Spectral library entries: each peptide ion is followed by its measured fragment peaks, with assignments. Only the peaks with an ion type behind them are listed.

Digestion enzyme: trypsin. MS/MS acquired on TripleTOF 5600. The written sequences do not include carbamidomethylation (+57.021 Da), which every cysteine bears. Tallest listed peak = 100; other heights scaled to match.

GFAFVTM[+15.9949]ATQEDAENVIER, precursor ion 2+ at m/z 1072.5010
276.134, 4 [b3]
304.162, 3 [y2]
417.251, 6 [y3]
423.198, 2 [b4]
516.322, 1 [y4]
522.276, 3 [b5]
623.321, 2 [b6]
630.358, 3 [y5]
770.350, 3 [b7]
830.446, 2 [y7]
841.394, 2 [b8]
945.457, 4 [y8]
1056.502, 1 [y9-18]
1063.501, 2 [precursor-18^2]
1063.990, 3 [precursor-17^2]
1202.557, 4 [y10]
1303.619, 6 [y11]
1521.702, 3 [y13]
1558.733, 2 [y14-64]
1622.720, 8 [y14]
1721.804, 2 [y15]
1727.744, 3 [b16]
1840.866, 2 [b17]
2144.007, 100 [precursor]
Posterior probability: 0.99

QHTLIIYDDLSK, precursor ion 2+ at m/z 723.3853
234.147, 19 [y2]
248.115, 12 [b2-18]
249.103, 40 [b2-17]
266.126, 25 [b2]
350.146, 21 [b3-17]
462.251, 27 [y4]
463.229, 27 [b4-17]
575.326, 19 [b5-18]
576.308, 25 [b5-17]
577.276, 17 [y5]
593.346, 15 [b5]
714.381, 100 [precursor-18^2]
714.873, 98 [precursor-17^2]
740.336, 38 [y6]
853.433, 57 [y7]
966.506, 42 [y8]
1079.595, 30 [y9]
1180.640, 73 [y10]
Posterior probability: 0.99